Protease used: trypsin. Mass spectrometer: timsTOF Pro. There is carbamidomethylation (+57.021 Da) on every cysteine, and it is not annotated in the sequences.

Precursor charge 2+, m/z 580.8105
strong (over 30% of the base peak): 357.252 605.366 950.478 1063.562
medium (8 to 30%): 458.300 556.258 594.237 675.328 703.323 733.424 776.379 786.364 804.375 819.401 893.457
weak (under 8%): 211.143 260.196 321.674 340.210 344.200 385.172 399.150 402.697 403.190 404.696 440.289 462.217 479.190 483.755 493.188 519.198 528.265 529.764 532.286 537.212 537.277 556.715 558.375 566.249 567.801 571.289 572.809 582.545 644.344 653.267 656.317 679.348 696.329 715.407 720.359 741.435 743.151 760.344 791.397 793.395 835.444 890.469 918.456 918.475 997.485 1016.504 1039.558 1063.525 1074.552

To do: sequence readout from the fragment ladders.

Taking the precursor at m/z 580.8105 with its charge of 2+, we get a neutral mass of 1159.606 Da.

The y ions, taken from the C-terminus, build up from water plus a proton (19.018):
y2 260.196: +241.178 = a gap that may be K + L/I (this step gives no order)
y3 357.252: +97.056 = P
y4 458.300: +101.048 = T
y5 605.366: +147.066 = F
y6 733.424: +128.058 = Q
y7 893.457: +160.033 = C(+57.02)
y8 950.478: +57.021 = G
y9 1063.562: +113.084 = L/I
Remaining mass between the last y ion and MH+: 97.05 = P

Stepping through the b ions from the N-terminus, beginning from a proton (1.007):
b2 211.143: +210.136 = a gap that may be L/I + P (this step gives no order)
b(n) 556.258: +345.115 = an open gap
b(n) 703.323: +147.065 = F
b(n) 804.375: +101.052 = T
Interval from the last b ion to the full peptide (MH+ less H2O): 338.23 = an open gap

These steps get as far as PLGCQFTP[gap 241.178], leaving the gaps open. Each L may be isoleucine.

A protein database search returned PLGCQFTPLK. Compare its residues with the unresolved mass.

241.178 Da is LK, whose residues add up to 241.179.
The peptide's calculated mass is 1159.606 Da.

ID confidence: 0.99
Peak identities:
- 950.478: y8
- 357.252: y3
- 1063.562: y9
- 605.366: y5
- 804.375: b7
- 786.364: b7-18
- 556.258: b5
- 458.300: y4
- 893.457: y7
- 733.424: y6
- 703.323: b6
- 776.379: a7
- 675.328: a6
- 532.286: y9^2+
- 260.196: y2
- 493.188: int GCQF
- 440.289: y4-18
- 211.143: b2
- 715.407: y6-18
- 997.485: b9-17
- 537.212: int CQFT